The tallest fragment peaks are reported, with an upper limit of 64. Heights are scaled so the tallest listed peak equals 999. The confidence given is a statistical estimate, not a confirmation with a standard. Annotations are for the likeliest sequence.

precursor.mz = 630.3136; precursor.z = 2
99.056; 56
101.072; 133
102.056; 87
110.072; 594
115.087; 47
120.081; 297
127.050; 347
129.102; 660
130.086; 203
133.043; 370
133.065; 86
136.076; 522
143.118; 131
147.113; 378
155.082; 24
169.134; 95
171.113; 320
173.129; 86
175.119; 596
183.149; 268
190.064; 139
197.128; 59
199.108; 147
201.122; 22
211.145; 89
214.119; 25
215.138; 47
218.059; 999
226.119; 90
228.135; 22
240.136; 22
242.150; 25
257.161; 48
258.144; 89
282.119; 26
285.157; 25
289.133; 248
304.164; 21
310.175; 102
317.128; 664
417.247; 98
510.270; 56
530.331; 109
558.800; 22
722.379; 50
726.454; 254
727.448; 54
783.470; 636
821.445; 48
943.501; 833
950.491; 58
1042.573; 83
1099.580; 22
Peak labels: {"175.119": "y1", "304.164": "y2", "417.247": "y3", "530.331": "y4", "726.454": "y6", "783.470": "y7", "943.501": "y8", "1042.573": "y9", "1099.580": "y10", "218.059": "b2", "317.128": "b3", "133.043": "a1", "190.064": "a2", "289.133": "a3", "155.082": "internal GP", "169.134": "internal PV-CO", "197.128": "internal PV", "102.056": "imm. E"}
Candidates, best first:
1. C(cam)GVC(cam)GPVILER (confidence 99%)
Theoretical neutral mass: 1258.6162 Da
Mass error: -2.8 ppm
Share of listed intensity explained: 51%
Bond coverage: 9 of 10
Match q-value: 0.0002
Residues the ladder does not order: P6-V7

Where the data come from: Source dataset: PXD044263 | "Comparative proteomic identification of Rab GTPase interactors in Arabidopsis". Sample: Arabidopsis thaliana. Recorded for this sample: strain: Col-0; material: roots; treatment: naphthyl acetic acid; dose: 5 µM; time: 3 days after treatment (17 days growth); medium: 0.3x Murashige and Skoog, 1% sucrose, liquid; extract: anti-GFP co-immunoprecipitation of crosslinked microsomes. Peptides were generated by digestion with trypsin. Mass spectrometer used: Q Exactive.